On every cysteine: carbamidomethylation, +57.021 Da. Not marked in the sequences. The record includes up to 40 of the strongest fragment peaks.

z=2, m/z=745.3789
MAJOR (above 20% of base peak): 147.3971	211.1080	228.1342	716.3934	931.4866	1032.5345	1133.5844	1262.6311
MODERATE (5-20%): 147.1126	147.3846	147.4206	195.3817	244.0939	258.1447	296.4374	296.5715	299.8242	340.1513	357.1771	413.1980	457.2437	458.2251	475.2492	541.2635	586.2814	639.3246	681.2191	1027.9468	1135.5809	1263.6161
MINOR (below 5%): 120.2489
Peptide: LNETTSQLQQAEK [99%]
Bonds covered: 7 of 12 | Observed mass: 1488.743 Da | Order not fixed by the main ion series: L1-N2, S6-Q7, L8-Q9, Q10-E12
Peak annotations:
147.11 → y1
211.11 → b2-17
228.13 → b2
244.09 → internal-NE
258.14 → y2-18
340.15 → b3-17
357.18 → b3
457.24 → y4-18
458.23 → b4
475.25 → y4
541.26 → b5-18
586.28 → y5-17
716.39 → y6
931.49 → y8
1032.53 → y9
1133.58 → y10
1262.63 → y11

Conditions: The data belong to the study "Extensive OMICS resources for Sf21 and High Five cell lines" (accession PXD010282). The study's record names Spodoptera frugiperda and Trichoplusia ni. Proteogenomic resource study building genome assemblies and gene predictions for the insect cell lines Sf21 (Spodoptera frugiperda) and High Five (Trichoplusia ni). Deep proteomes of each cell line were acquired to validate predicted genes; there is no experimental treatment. Sample details: strain: High Five; material: cells; extract: tryptic peptides, high pH reversed-phase prefractionated; method: MaxQuant Andromeda peak list, HCD FTMS. The digest was prepared with trypsin. Fragments with a clear isotope pattern were recalculated as singly charged ions.